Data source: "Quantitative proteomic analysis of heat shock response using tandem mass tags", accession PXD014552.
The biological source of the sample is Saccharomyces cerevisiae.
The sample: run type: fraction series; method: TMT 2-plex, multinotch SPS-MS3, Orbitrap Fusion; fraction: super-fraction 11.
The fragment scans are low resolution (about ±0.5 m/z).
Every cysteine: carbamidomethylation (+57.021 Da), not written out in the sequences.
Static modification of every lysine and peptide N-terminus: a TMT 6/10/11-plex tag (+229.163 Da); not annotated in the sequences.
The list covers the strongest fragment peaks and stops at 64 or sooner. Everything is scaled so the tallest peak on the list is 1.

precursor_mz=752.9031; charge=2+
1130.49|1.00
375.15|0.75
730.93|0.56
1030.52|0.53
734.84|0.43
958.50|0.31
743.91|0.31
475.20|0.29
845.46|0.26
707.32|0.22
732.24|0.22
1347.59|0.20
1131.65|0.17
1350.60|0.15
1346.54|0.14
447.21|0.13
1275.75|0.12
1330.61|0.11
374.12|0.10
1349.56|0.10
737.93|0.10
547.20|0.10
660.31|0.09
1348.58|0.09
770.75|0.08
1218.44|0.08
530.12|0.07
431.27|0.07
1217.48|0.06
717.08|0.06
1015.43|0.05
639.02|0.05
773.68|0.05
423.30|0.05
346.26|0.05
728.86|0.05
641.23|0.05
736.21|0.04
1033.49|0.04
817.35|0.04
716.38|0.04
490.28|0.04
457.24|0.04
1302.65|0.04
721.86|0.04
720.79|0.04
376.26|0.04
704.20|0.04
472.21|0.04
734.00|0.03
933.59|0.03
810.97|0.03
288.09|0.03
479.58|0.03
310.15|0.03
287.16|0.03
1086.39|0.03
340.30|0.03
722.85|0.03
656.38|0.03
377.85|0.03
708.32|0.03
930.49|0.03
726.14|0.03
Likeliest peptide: GSTPCLIGDSIR
Assignment confidence: 99%
Theoretical neutral mass: 1503.7918 Da | Explained intensity: 59% | Order taken from the database: P4-C5
Annotated peaks:
1130.49|1.00 b9
375.15|0.75 y3
730.93|0.56 unassigned
1030.52|0.53 y9
734.84|0.43 unassigned
958.50|0.31 b7
743.91|0.31 precursor-18^2+
475.20|0.29 b3
845.46|0.26 b6
707.32|0.22 unassigned
732.24|0.22 b5
1347.59|0.20 unassigned
1131.65|0.17 unassigned
1350.60|0.15 unassigned
1346.54|0.14 unassigned
447.21|0.13 a3
1275.75|0.12 unassigned
1330.61|0.11 b11
374.12|0.10 b2
1349.56|0.10 unassigned
737.93|0.10 unassigned
547.20|0.10 y5
660.31|0.09 y6
1348.58|0.09 unassigned
770.75|0.08 unassigned
1218.44|0.08 unassigned
530.12|0.07 y5-17
431.27|0.07 unassigned
1217.48|0.06 b10
717.08|0.06 unassigned
1015.43|0.05 b8
639.02|0.05 unassigned
773.68|0.05 unassigned
423.30|0.05 unassigned
346.26|0.05 a2
728.86|0.05 unassigned
641.23|0.05 unassigned
736.21|0.04 unassigned
1033.49|0.04 unassigned
817.35|0.04 a6
716.38|0.04 unassigned
490.28|0.04 y4
457.24|0.04 b3-18
1302.65|0.04 a11
721.86|0.04 unassigned
720.79|0.04 unassigned
376.26|0.04 y3 isotope
704.20|0.04 a5
472.21|0.04 y4-18
734.00|0.03 unassigned
933.59|0.03 unassigned
810.97|0.03 unassigned
288.09|0.03 y2
479.58|0.03 unassigned
310.15|0.03 unassigned
287.16|0.03 b1
1086.39|0.03 unassigned
340.30|0.03 unassigned
722.85|0.03 unassigned
656.38|0.03 unassigned
377.85|0.03 unassigned
708.32|0.03 unassigned
930.49|0.03 a7
726.14|0.03 unassigned